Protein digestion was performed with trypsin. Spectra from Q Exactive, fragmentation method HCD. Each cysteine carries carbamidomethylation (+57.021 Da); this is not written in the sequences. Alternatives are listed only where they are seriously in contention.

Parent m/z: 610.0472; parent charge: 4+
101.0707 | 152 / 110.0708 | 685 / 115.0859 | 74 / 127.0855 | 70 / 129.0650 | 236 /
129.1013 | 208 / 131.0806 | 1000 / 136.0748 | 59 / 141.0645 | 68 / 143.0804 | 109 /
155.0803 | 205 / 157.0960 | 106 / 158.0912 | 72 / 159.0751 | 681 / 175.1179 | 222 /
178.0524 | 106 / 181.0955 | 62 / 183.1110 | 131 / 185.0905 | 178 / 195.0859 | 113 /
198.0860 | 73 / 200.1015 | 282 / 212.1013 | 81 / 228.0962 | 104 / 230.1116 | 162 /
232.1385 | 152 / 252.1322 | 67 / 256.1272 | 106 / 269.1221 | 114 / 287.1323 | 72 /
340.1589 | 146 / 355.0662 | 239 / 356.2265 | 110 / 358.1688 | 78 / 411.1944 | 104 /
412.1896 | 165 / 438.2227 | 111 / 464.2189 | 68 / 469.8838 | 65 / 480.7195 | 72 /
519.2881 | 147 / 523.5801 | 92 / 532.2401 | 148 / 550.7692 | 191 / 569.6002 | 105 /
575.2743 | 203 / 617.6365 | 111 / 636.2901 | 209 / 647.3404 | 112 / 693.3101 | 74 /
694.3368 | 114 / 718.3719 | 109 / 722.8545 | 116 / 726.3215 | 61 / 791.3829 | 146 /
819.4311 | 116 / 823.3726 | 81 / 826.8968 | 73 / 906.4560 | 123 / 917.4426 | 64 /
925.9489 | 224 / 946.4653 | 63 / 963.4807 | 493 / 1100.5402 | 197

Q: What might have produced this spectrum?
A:
  SAAGAAGTPTAHGSTVHGSTAQGSTVR: near certain, 99%

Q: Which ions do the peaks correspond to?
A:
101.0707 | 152 imm(Q) / 110.0708 | 685 imm(H) / 115.0859 | 74 int. AA-CO / 127.0855 | 70 unknown / 129.0650 | 236 int. AG /
129.1013 | 208 unknown / 131.0806 | 1000 a2+ / 136.0748 | 59 unknown / 141.0645 | 68 b2-H2O+ / 143.0804 | 109 int. AA /
155.0803 | 205 unknown / 157.0960 | 106 unknown / 158.0912 | 72 y1-NH3+ / 159.0751 | 681 b2+ / 175.1179 | 222 y1+ /
178.0524 | 106 unknown / 181.0955 | 62 unknown / 183.1110 | 131 unknown / 185.0905 | 178 unknown / 195.0859 | 113 int. HG /
198.0860 | 73 unknown / 200.1015 | 282 int. AQ / 212.1013 | 81 b3-H2O+ / 228.0962 | 104 unknown / 230.1116 | 162 b3+ /
232.1385 | 152 unknown / 252.1322 | 67 unknown / 256.1272 | 106 int. GTP / 269.1221 | 114 b4-H2O+ / 287.1323 | 72 b4+ /
340.1589 | 146 b5-H2O+ / 355.0662 | 239 unknown / 356.2265 | 110 unknown / 358.1688 | 78 b5+ / 411.1944 | 104 b6-H2O+ /
412.1896 | 165 unknown / 438.2227 | 111 unknown / 464.2189 | 68 int. PTAHG / 469.8838 | 65 unknown / 480.7195 | 72 unknown /
519.2881 | 147 y5+ / 523.5801 | 92 unknown / 532.2401 | 148 unknown / 550.7692 | 191 y11++ / 569.6002 | 105 unknown /
575.2743 | 203 unknown / 617.6365 | 111 y19+++ / 636.2901 | 209 unknown / 647.3404 | 112 y6+ / 693.3101 | 74 unknown /
694.3368 | 114 y14++ / 718.3719 | 109 y7+ / 722.8545 | 116 y15++ / 726.3215 | 61 unknown / 791.3829 | 146 y16++ /
819.4311 | 116 y8+ / 823.3726 | 81 unknown / 826.8968 | 73 y17++ / 906.4560 | 123 y9+ / 917.4426 | 64 y19-NH3++ /
925.9489 | 224 y19++ / 946.4653 | 63 unknown / 963.4807 | 493 y10+ / 1100.5402 | 197 y11+

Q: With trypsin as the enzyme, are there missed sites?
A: None present.

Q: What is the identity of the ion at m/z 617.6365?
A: For m/z 617.6365, the assignment is y19+++: the last 19 residues (PTAHGSTVHGSTAQGSTVR), charge 3+.

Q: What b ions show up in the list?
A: b2, b3, b4 and b5.

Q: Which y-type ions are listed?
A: y1, y5, y6, y7, y8, y9, y10, y11, y14, y15, y16, y17 and y19.